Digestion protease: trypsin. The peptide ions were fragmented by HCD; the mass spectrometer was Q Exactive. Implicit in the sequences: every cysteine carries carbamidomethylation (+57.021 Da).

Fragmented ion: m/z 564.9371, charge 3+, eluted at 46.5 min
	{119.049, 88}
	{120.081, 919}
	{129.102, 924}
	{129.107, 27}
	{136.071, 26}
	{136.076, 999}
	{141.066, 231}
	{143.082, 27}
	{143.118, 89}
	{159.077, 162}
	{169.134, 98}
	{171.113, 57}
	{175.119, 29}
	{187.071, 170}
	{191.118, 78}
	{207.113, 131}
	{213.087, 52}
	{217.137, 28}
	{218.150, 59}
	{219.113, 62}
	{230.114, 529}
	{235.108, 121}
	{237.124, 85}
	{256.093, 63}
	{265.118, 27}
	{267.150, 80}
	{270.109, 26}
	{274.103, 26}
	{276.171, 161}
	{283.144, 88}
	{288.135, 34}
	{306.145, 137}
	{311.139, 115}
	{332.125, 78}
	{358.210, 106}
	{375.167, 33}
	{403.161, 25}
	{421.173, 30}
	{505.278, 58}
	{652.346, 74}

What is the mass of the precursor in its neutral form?
1691.789 Da. Working: subtract the proton mass 1.00728 from the m/z, then multiply by 3.

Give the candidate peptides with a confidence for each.
ADSFAVDATYFFKPN
Confidence in the match: confident

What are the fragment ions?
{"F immonium": 120.081, "Y immonium": 136.076, "internal-AV-28": 143.118, "a2": 159.077, "internal-AV": 171.113, "b2": 187.071, "internal-FA-28": 191.118, "internal-SF-28": 207.113, "y2-17": 213.087, "internal-FA": 219.113, "y2": 230.114, "internal-SF": 235.108, "internal-TY-28": 237.124, "b3-18": 256.093, "internal-TY": 265.118, "b3": 274.103, "internal-FK": 276.171, "internal-YF-28": 283.144, "internal-SFA-18": 288.135, "internal-SFA": 306.145, "internal-YF": 311.139, "y3": 358.210, "b4-18": 403.161, "b4": 421.173, "y4": 505.278, "y5": 652.346}

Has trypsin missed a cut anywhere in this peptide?
Missed sites: 0.

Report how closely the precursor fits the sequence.
Using the theoretical m/z of 564.9350, one obtains an error of +3.7 ppm.